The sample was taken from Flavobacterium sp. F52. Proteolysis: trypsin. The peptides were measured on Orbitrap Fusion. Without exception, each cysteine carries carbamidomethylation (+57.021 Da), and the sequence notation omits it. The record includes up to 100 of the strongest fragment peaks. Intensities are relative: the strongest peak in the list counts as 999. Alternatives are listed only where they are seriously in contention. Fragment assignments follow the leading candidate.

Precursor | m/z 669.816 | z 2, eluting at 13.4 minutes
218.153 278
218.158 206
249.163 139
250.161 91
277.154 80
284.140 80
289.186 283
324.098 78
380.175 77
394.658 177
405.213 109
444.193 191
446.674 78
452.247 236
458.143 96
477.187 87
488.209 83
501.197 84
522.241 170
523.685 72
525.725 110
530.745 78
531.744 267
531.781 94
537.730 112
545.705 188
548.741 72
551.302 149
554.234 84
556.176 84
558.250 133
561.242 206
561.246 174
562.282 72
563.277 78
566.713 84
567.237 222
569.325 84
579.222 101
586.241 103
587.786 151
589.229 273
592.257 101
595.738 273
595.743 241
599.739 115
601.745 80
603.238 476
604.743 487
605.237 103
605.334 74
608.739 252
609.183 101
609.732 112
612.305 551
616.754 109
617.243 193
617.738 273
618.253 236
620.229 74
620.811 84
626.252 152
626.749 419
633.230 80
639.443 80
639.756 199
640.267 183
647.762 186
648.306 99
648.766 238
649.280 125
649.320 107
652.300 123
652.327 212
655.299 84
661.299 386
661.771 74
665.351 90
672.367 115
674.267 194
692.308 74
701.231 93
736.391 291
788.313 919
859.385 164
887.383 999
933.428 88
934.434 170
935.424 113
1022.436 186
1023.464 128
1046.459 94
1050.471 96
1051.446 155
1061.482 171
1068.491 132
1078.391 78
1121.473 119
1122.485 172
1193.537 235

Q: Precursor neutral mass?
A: Subtract 1.00728 from the m/z and multiply the result by 2: 1337.617 Da.

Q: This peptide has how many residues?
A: Length: 12 residues.

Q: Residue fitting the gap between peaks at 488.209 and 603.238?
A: The gap is 115.029, which matches aspartate (D), residue mass 115.027.

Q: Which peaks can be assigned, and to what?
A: 218.153 y2; 289.186 y3; 394.658 b7^2+; 405.213 internal VYAA; 444.193 b8^2+; 452.247 y4; 488.209 b4; 525.725 b9^2+; 561.246 b10^2+; 603.238 b5; 612.305 y11^2+; 661.299 precursor-NH3^2+; 665.351 y6; 674.267 b6; 736.391 y7; 788.313 b7; 859.385 a8; 887.383 b8; 1050.471 y10-NH3; 1121.473 b10

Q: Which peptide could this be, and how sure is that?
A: DRTDDANVYAAK
Probability correct: 99%

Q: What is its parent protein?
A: Acriflavin resistance protein (NU08_0840, A0A444W2T2, Flavobacterium anhuiense), residues 633 to 644 (other genes whose proteins hold it: 1).

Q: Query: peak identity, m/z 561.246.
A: m/z 561.246 is b10^2+: the first 10 residues (DRTDDANVYA), charge 2+.